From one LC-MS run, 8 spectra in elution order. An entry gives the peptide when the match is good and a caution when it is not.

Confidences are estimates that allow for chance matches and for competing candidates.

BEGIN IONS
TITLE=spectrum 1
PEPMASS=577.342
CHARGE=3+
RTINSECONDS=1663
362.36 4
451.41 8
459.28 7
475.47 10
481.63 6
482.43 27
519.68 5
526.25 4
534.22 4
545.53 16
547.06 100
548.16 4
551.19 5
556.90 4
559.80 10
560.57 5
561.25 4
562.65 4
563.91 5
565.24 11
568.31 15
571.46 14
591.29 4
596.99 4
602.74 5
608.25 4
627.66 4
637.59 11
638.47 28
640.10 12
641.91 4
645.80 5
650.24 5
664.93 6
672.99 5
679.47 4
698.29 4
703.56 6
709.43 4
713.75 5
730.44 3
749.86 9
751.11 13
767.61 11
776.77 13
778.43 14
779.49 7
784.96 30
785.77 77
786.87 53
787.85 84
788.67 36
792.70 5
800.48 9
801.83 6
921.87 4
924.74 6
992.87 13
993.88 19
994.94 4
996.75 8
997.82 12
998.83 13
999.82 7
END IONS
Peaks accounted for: none
Matches: unknown

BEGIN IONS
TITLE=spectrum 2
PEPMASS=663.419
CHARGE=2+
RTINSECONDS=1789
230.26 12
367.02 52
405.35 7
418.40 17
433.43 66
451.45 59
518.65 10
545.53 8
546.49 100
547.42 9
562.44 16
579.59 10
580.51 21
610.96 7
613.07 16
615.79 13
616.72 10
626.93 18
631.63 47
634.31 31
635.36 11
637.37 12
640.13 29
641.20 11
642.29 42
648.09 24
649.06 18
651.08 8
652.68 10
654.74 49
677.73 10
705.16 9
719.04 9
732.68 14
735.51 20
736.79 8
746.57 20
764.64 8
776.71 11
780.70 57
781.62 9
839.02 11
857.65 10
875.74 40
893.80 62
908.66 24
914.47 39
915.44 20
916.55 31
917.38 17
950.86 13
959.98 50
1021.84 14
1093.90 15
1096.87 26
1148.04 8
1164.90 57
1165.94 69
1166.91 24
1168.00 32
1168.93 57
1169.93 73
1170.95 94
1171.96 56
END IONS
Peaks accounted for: 451.45 -> y1, 764.64 -> y4, 893.80 -> y5, 950.86 -> y6, 433.43 -> b2, 562.44 -> b3, 875.74 -> b6, 546.49 -> y2-H2O, 746.57 -> y4-H2O, 857.65 -> b6-H2O, 405.35 -> a2, 654.74 -> precursor-H2O++, 547.42 -> y2-H2O 13C
Matches:
1) [TMTpro]-AGELSLK[TMTpro], probability 45%
2) [TMTpro]-AGITEVK[TMTpro], probability 5%
More than one sequence is compatible with the scan.

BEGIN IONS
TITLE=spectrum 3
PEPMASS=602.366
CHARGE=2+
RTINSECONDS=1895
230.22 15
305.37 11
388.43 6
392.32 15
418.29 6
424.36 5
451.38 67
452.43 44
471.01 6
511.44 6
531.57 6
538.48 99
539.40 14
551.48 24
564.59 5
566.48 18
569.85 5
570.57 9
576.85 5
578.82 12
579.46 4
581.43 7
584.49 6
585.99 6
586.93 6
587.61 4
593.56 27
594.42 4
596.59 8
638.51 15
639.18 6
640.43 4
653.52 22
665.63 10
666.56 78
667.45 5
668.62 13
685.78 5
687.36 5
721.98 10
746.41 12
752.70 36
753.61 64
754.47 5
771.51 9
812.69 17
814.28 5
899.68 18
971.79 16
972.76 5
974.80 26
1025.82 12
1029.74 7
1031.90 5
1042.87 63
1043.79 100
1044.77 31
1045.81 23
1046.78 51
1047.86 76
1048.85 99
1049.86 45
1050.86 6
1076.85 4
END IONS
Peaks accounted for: none
Matches: not identified

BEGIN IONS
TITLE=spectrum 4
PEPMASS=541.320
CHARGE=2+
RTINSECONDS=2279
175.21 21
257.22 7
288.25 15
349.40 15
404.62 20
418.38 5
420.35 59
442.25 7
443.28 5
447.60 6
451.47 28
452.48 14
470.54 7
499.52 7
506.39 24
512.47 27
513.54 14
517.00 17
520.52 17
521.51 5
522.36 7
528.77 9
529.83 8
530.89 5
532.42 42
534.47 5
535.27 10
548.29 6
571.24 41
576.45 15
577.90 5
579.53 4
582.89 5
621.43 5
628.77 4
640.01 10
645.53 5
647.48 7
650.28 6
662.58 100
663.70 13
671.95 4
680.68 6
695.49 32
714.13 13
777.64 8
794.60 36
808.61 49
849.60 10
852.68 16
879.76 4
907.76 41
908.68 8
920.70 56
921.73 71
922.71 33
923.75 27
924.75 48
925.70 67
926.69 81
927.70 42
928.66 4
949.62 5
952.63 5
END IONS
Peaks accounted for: 175.21 -> y1, 288.25 -> y2, 506.39 -> y4, 576.45 -> b3, 647.48 -> b4, 794.60 -> b5, 418.38 -> y3-NH3, 532.42 -> precursor-H2O++
Matches:
1) [TMTpro]-AAEAFLR, probability 50%
2) [TMTpro]-DGAFLVR, probability 10%
More than one sequence is compatible with the scan.

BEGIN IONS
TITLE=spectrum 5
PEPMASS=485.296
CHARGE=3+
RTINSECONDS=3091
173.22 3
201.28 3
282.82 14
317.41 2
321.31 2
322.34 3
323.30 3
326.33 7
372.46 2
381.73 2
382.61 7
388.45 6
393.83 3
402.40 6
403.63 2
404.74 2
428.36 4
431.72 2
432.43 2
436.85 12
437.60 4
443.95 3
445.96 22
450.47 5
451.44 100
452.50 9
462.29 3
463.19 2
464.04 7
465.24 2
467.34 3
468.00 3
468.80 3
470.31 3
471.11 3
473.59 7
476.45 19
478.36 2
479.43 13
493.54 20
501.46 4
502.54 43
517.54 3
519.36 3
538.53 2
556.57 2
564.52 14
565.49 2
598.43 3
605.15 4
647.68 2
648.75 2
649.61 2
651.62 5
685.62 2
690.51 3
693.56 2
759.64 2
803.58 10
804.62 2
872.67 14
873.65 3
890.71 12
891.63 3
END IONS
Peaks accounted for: none
Matches: unknown

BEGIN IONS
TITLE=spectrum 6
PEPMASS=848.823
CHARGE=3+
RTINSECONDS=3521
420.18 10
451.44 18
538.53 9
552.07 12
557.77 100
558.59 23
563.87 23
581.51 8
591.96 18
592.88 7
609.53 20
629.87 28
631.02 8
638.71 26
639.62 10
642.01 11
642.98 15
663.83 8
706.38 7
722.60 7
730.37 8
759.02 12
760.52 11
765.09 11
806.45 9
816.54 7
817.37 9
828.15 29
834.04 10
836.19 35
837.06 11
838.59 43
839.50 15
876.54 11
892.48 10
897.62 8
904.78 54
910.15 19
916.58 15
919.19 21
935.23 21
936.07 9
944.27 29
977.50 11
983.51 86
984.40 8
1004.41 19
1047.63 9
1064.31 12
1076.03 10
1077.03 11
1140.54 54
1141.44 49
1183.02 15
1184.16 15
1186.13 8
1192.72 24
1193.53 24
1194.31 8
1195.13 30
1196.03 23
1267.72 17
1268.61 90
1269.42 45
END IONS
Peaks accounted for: 451.44 -> y1, 538.53 -> y2, 591.96 -> y5++, 706.38 -> y7++, 806.45 -> y9++, 1064.31 -> y13++, 730.37 -> b10++, 1004.41 -> b12++, 1047.63 -> b13++, 916.58 -> b5-H2O
Matches:
1) [TMTpro]-LIC[Carbamidomethyl]NETVEVPK[TMTpro]DSK[TMTpro], probability 30%

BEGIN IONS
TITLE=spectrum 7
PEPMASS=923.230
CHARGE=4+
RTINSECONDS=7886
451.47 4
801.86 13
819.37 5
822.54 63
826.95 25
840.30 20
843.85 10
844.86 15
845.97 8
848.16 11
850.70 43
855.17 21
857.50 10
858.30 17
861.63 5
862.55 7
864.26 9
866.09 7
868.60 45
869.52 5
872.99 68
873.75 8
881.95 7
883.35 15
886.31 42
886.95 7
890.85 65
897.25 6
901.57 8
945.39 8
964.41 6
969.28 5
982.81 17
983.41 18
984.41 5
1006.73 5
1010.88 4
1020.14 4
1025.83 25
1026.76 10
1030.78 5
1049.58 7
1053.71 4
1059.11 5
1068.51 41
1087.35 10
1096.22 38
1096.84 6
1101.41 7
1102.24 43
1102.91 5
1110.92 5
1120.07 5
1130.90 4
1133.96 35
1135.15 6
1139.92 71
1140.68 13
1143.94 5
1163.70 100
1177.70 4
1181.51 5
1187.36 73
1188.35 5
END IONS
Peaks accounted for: none
Matches: unknown

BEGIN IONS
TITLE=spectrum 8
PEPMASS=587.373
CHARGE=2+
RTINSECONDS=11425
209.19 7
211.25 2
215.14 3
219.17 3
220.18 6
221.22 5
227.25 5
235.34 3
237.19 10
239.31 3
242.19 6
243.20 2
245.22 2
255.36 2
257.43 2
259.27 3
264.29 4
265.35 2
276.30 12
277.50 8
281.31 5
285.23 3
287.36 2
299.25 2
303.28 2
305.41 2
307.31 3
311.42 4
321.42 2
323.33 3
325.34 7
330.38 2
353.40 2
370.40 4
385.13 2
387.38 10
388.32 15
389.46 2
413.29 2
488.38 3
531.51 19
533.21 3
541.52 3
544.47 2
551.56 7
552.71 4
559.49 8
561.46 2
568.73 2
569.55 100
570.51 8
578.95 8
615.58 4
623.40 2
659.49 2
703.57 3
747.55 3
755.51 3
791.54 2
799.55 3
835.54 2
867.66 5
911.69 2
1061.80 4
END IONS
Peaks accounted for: none
Matches: unassigned

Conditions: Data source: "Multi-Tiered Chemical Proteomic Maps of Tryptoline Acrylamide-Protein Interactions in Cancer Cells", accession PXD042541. The origin of the sample is Homo sapiens. Sample details: strain: Ramos; material: cells. The protein sample was treated with trypsin for digestion. Peptide fragmentation: CID. Fragments were measured at unit resolution, so match them within 0.5 m/z.